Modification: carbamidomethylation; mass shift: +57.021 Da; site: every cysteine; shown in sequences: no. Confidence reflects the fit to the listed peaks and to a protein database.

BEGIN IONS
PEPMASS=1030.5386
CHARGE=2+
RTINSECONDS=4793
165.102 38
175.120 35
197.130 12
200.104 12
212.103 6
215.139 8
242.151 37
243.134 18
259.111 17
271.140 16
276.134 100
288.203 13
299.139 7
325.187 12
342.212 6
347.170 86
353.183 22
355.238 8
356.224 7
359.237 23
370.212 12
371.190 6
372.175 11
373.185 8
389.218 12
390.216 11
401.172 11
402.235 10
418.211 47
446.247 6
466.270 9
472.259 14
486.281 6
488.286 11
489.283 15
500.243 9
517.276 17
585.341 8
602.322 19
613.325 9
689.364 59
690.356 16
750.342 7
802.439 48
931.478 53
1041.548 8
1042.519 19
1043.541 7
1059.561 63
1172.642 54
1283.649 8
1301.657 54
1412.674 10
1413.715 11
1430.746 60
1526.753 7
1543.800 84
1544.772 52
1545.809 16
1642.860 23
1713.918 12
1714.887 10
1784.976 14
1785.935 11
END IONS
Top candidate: FQAAVLEELQELSNEALR
Estimated confidence: firm
Modified residues: none
Precursor error: +2.0 ppm
Intensity explained: 73%
Cleavages seen: 15 of 17
Source protein: F-actin-capping protein subunit alpha-3 (CAPZA3, Q96KX2)
Position in protein: 236-253
Species: Homo sapiens
Order not shown by the fragments: F1-Q2, L6-E7
Annotated peaks: 175.120 y1, 288.203 y2, 359.237 y3, 488.286 y4, 602.322 y5, 689.364 y6, 802.439 y7, 931.478 y8, 1059.561 y9, 1172.642 y10, 1301.657 y11, 1543.800 y13, 1642.860 y14, 1713.918 y15, 276.134 b2, 347.170 b3, 418.211 b4, 517.276 b5, 342.212 y3-NH3, 1041.548 y9-H2O, 1042.519 y9-NH3, 1283.649 y11-H2O, 1412.674 y12-H2O, 1526.753 y13-NH3, 259.111 b2-NH3, 500.243 b5-NH3, 613.325 b6-NH3, 390.216 a4, 489.283 a5, 200.104 int(QA), 215.139 int(LE-CO), 242.151 int(LQ), 243.134 int(LE), 271.140 int(QAA), 353.183 int(ELQ-H2O), 371.190 int(ELQ), 372.175 int(LEE)

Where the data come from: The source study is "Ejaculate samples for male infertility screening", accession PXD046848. Species of origin: Homo sapiens. Recorded for this sample: material: spermatozoa; clinical group: healthy normozoospermic fertile. Digestion was done with trypsin. The mass spectrometer was Q Exactive HF.